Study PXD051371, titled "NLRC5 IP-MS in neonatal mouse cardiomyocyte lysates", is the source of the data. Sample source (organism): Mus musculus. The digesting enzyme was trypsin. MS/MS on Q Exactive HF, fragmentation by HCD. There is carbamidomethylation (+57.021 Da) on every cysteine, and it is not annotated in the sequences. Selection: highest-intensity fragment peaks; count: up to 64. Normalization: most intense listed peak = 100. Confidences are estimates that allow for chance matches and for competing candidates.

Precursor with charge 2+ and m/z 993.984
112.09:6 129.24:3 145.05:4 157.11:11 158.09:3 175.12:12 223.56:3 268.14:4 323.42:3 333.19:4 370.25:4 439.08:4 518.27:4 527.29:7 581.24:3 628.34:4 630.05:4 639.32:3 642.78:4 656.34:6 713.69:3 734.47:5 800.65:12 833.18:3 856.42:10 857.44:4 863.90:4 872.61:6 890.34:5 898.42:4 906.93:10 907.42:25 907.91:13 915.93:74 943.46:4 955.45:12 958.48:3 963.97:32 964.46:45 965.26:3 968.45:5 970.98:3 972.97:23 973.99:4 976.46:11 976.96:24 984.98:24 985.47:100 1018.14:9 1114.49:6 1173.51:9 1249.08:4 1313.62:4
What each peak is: 985.47 b8, 915.93 y16^2+, 907.42 y16-NH3^2+, 984.98 p-H2O^2+, 175.12 y1, 157.11 y1-H2O, 906.93 b16^2+, 856.42 b7, 527.29 b4, 112.09 immonium R-NH3, 1114.49 b9, 656.34 b5, 968.45 b8-NH3, 898.42 b16-NH3^2+, 518.27 y5, 1313.62 b11, 333.19 y3, 370.25 a3, 268.14 b2-NH3, 639.32 b5-NH3, 158.09 y1-NH3
First choice: RQLEEAEEEAQRANASR
Match confidence: very high
Explained intensity: 55%
Backbone bonds with an ion: 10 of 16
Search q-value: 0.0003